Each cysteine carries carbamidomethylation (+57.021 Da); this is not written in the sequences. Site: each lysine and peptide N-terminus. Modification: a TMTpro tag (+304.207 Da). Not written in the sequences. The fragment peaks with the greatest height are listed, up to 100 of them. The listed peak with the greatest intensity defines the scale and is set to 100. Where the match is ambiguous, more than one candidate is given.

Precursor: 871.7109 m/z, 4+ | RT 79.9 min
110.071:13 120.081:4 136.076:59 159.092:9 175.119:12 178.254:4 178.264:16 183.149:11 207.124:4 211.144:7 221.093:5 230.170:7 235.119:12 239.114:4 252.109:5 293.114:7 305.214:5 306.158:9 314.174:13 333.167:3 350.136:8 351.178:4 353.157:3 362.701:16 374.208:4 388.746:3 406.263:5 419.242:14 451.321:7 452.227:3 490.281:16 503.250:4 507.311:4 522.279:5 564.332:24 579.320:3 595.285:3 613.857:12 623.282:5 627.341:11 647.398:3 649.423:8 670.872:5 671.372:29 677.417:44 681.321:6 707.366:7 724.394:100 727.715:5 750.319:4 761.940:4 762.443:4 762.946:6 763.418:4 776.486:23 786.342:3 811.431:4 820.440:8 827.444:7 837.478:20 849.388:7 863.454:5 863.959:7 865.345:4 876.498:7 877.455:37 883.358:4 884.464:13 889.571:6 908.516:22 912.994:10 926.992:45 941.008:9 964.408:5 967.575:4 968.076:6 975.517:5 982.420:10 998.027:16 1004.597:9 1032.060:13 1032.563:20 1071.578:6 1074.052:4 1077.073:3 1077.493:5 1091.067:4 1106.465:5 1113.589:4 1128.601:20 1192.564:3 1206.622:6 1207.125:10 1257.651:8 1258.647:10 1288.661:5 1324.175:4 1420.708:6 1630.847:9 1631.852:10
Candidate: unassigned
Measured neutral mass: 3482.814 Da

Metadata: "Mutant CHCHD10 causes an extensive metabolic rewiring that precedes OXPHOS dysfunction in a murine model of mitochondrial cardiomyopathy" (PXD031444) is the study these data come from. Source species: Mus musculus. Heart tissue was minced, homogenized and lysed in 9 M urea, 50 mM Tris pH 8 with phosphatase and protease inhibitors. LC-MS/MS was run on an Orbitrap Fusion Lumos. Sample details: material: heart. The proteins were cleaved with trypsin. Fragmentation was carried out by HCD, with Orbitrap Fusion Lumos as the instrument.